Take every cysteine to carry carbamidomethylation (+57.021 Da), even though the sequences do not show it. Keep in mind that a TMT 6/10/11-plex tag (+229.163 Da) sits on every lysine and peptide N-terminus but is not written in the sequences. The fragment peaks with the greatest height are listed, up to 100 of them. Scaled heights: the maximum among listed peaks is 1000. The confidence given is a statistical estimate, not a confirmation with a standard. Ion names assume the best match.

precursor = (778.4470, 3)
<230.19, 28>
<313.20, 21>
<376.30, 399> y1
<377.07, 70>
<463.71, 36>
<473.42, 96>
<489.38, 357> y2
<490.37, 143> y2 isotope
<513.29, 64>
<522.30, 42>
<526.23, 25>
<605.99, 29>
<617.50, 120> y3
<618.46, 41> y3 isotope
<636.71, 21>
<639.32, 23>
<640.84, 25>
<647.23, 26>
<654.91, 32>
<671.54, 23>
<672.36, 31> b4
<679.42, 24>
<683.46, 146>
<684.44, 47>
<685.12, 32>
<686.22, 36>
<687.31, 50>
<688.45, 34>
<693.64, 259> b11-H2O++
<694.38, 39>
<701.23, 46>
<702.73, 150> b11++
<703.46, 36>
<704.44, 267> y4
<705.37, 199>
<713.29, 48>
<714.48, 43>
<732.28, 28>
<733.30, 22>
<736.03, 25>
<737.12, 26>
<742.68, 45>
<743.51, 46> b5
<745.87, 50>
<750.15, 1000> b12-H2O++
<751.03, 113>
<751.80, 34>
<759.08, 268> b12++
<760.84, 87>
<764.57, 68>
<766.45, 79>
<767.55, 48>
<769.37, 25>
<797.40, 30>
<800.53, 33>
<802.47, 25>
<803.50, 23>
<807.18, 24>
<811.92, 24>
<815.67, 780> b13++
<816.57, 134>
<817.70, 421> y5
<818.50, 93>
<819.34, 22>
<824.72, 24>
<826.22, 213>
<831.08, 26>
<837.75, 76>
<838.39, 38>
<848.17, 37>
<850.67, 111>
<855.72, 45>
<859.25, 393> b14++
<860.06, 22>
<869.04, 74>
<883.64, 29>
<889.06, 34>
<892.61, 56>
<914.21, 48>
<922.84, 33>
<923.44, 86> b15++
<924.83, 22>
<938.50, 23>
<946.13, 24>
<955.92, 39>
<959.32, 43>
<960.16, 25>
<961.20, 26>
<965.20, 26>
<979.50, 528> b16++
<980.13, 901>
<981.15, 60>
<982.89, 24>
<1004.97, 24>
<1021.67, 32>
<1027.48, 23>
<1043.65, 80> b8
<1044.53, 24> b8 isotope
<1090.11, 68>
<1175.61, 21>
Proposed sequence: NSQLANSVMQTLLSQLK, 90%
Chemical formula: C95[13C]8H179N25[15N]2O31S
Theoretical neutral mass: 2332.3190 Da
Error: +0.1 ppm
Matched intensity: 54%
Bond coverage: 9 of 16
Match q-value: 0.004
From protein: Fanconi anemia group I protein (FANCI, Q9NVI1)
Position in protein: 616-632
Neutral mass: 2332.319 Da
Residues the ladder does not order: N1-L4, N6-V8, M9-T11

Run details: The sample derives from Homo sapiens. The digesting enzyme was trypsin. The mass spectrometer used was Orbitrap Fusion Lumos, with CID as the fragmentation method. Fragment tolerance: 0.5 m/z.